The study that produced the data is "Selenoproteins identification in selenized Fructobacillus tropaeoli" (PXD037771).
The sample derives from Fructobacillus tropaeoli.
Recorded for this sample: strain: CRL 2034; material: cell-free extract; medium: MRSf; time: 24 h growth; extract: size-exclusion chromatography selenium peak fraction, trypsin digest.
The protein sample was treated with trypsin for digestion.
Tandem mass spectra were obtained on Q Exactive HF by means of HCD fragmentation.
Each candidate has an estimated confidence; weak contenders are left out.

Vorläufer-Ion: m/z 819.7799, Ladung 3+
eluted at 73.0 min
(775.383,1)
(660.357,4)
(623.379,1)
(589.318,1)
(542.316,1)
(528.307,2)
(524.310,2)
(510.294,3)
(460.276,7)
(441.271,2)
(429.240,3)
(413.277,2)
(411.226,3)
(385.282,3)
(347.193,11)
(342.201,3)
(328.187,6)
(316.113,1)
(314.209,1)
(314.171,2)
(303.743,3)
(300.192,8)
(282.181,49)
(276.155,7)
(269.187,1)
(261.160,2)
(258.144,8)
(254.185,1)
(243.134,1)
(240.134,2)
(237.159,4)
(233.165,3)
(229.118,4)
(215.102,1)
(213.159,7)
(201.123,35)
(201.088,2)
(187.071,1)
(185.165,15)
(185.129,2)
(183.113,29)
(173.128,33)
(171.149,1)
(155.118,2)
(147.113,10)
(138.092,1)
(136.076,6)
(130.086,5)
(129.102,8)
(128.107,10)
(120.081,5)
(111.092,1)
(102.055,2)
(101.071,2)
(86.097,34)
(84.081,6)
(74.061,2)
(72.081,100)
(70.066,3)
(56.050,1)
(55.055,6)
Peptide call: VTVIDLIDRPLGNYLDAELAEK
Certainty: high
Alternative assignments: -
PTMs: none | Elemental formula: C110H181N27O36 | Calculated monoisotopic mass: 2456.3163 Da | Precursor error: +0.7 ppm | Bond coverage: 11 of 21 | Order not fixed by the main ion series: V1-T2, L6-L15
Ions assigned:
mz,ion
70.066,imm(P)
72.081,imm(V)
74.061,y1++
84.081,imm(K-NH3)
86.097,imm(L/I)
102.055,imm(E)
129.102,y1-H2O
130.086,y1-NH3
136.076,imm(Y)
147.113,y1
173.128,a2
183.113,b2-H2O
185.129,int. LA
185.165,int. VI-CO
187.071,int. DA
201.088,int. AE
201.123,b2
213.159,int. VI
229.118,int. ID
243.134,int. EL
258.144,y2-H2O
276.155,y2
282.181,b3-H2O
300.192,b3
314.171,int. AEL
314.209,int. TVI
316.113,int. DAE
328.187,int. VID
342.201,int. IDL
347.193,y3
385.282,a4
413.277,b4
441.271,int. VIDL
460.276,y4
510.294,b5-H2O
528.307,b5
589.318,y5
623.379,b6-H2O
660.357,y6
775.383,y7